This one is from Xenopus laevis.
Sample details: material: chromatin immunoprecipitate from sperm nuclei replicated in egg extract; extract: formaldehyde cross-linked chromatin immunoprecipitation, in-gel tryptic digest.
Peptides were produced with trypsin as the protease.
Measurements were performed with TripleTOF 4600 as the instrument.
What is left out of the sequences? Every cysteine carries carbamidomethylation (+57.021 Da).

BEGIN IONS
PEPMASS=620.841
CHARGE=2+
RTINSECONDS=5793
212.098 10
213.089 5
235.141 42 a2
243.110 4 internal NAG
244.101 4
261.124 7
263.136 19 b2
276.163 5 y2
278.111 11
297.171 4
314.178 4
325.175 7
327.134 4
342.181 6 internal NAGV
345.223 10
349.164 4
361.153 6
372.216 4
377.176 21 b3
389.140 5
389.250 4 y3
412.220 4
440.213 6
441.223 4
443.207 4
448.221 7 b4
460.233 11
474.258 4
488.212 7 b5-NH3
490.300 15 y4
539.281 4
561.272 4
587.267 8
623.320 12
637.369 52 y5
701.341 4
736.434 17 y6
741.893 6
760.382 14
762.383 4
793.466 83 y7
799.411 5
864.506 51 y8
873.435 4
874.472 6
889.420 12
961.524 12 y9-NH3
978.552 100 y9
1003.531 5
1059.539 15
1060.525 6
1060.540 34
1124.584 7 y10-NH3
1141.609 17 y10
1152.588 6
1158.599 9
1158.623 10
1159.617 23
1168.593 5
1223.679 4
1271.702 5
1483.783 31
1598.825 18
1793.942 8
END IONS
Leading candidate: VYNAGVFTLTR
Reliability: confident, 99%
Close rivals: none
Modifications: none
Formula: C57H89N15O16
Theoretical neutral mass: 1239.6612 Da
Bond coverage: 9 of 10
Source protein: NADH dehydrogenase [ubiquinone] 1 beta subcomplex subunit 6 (XELAEV_18009982mg, A0A974DTB2)
Organism: Xenopus laevis
Measured neutral mass: 1239.667 Da
Looks chimeric with: IM[Oxidation]DPNIVGLEHYDVAR/3 at m/z 619.98, with y3 345.223, y5 623.320, y7 889.420, y10 1158.599